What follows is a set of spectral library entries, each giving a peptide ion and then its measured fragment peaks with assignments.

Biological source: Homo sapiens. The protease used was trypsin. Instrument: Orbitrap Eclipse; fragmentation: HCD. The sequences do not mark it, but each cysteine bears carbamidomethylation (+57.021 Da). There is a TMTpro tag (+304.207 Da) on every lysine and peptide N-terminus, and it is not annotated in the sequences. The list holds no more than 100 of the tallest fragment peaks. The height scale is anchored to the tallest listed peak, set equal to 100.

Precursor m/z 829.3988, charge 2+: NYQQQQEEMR
	112.409; I=6
	112.422; I=6
	112.458; I=7
	112.461; I=8
	112.520; I=6
	118.578; I=8
	118.617; I=7
	118.620; I=6
	123.893; I=6
	125.241; I=6
	125.257; I=9
	125.296; I=7
	125.299; I=7
	125.373; I=7
	125.390; I=6
	140.423; I=9
	140.454; I=6
	140.472; I=9
	148.817; I=6
	148.826; I=7
	148.835; I=8
	148.840; I=12
	148.844; I=16
	148.849; I=19
	148.854; I=18
	148.859; I=49
	148.864; I=52
	148.869; I=23
	148.873; I=22
	148.878; I=20
	148.883; I=9
	148.887; I=7
	148.906; I=8
	148.910; I=6
	148.950; I=7
	149.049; I=7
	149.112; I=11
	149.116; I=6
	149.177; I=8
	149.208; I=6
	158.574; I=8
	158.578; I=10
	175.118; I=20 y1+
	180.419; I=6
	180.425; I=6
	181.610; I=90
	192.997; I=6
	193.078; I=7
	193.218; I=6
	207.267; I=6
	230.169; I=12
	245.122; I=6
	264.938; I=6
	289.131; I=9 y2-NH3+
	305.213; I=8 cleaved tag
	306.158; I=34 y2+
	322.240; I=8
	362.560; I=6
	368.155; I=6
	419.255; I=24 b1+
	435.200; I=13 y3+
	451.318; I=9
	470.086; I=6
	548.274; I=8
	554.322; I=8 a2+
	582.318; I=22 b2+
	590.364; I=7
	603.786; I=6
	622.599; I=6
	682.163; I=6
	685.074; I=6
	692.300; I=9 y5+
	710.375; I=25 b3+
	755.476; I=8
	820.361; I=7 y6+
	820.883; I=28 precursor-NH3++
	838.433; I=26 b4+
	948.416; I=14 y7+
	966.491; I=12 b5+
	999.998; I=6
	1223.591; I=11 b7+
	1239.534; I=20 y9+
	1336.548; I=9
	1352.633; I=9 b8+
	1353.586; I=9
	1425.617; I=8
	1428.619; I=11
	1438.650; I=7
	1461.137; I=7
	1479.623; I=17
	1483.635; I=10
	1485.644; I=19
	1496.648; I=89
	1497.647; I=100
	1500.662; I=53
	1501.664; I=57
	1502.668; I=66
	1527.635; I=8
	1531.666; I=7
	1568.389; I=8
Assignment confidence: confident, 99%